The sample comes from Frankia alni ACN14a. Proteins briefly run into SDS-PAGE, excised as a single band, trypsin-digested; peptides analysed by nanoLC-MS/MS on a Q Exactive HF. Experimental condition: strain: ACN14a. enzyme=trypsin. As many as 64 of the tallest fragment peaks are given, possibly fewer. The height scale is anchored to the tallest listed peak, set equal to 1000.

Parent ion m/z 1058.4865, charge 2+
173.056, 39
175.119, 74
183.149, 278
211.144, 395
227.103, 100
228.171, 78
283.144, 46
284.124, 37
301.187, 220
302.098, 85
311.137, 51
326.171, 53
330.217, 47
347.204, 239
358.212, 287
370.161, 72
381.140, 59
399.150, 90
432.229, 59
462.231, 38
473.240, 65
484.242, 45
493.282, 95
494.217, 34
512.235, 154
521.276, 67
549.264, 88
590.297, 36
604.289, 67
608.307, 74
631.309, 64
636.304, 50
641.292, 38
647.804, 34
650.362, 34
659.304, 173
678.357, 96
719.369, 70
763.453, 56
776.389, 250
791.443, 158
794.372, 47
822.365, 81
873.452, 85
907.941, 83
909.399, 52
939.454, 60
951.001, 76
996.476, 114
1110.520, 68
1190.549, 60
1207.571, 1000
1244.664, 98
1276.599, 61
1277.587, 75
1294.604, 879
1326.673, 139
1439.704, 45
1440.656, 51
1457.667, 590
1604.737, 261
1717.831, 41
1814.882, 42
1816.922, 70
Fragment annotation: y1 = 175.119, y3 = 347.204, y4 = 462.231, y5 = 549.264, y7 = 719.369, y8 = 776.389, y9 = 939.454, y10 = 996.476, y11 = 1110.520, y12 = 1207.571, y12++ = 604.289, y13 = 1294.604, y13++ = 647.804, y14 = 1457.667, y15 = 1604.737, y16 = 1717.831, y17 = 1814.882, y17++ = 907.941, b2 = 173.056, b3 = 302.098, b4 = 399.150, b5 = 512.235, b6 = 659.304, b7 = 822.365, b8 = 909.399, y12-NH3 = 1190.549, y13-H2O = 1276.599, y13-NH3 = 1277.587, b4-H2O = 381.140, b6-H2O = 641.292, a5 = 484.242, a6 = 631.309, a7 = 794.372, int(PL-CO) = 183.149, int(PL) = 211.144, int(EP) = 227.103, int(FY-CO) = 283.144, int(GEP) = 284.124, int(FY) = 311.137, int(PLF) = 358.212, int(PLFY) = 521.276, int(PLFYS) = 608.307
Rank 1: DGEPLFYSPNGYGGLSDTAR
Estimated confidence: 99%
Mods: none | Monoisotopic mass: 2114.9545 Da | Precursor mass error: +1.9 ppm | Backbone bonds with an ion: 16 of 19 | Measured neutral mass: 2114.958 Da